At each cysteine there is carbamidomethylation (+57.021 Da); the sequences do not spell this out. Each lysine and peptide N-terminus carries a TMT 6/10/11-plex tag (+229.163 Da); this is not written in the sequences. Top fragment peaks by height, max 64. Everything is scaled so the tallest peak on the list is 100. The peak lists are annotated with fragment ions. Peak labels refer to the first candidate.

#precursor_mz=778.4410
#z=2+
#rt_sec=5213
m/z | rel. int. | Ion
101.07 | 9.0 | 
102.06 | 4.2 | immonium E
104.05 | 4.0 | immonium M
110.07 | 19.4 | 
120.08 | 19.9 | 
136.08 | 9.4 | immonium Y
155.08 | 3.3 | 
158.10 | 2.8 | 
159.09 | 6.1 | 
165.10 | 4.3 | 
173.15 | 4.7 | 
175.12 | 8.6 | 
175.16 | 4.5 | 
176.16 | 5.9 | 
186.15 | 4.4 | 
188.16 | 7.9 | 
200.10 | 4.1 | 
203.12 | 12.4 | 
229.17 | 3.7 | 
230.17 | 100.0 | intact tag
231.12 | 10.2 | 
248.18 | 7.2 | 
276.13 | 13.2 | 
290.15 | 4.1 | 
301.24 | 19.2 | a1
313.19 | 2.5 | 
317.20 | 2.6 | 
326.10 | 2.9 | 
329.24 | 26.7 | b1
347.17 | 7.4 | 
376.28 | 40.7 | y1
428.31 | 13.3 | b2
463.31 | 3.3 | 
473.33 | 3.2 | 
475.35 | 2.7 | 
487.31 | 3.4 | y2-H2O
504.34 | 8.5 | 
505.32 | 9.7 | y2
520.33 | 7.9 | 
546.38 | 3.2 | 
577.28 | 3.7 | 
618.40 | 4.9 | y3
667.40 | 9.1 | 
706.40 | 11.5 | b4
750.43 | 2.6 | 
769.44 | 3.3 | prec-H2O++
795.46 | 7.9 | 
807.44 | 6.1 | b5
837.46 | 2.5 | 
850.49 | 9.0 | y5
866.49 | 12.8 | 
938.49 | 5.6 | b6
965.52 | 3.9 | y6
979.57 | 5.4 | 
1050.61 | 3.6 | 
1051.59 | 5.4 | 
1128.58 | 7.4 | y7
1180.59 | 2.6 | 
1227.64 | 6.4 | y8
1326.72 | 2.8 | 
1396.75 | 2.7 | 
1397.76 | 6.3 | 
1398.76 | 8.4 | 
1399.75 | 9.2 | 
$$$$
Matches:
- VVYDTMIEK | 99%
PTMs: only the fixed ones
Theoretical neutral mass: 1554.8733 Da
Share of listed intensity explained: 50%
Precursor neutral mass: 1554.867 Da
Stretches of unproven order: none

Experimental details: organism=Canis lupus familiaris. Conditions of this sample: material: cerebrospinal fluid. The peptides result from digestion with trypsin. Instrument used: Q Exactive Plus.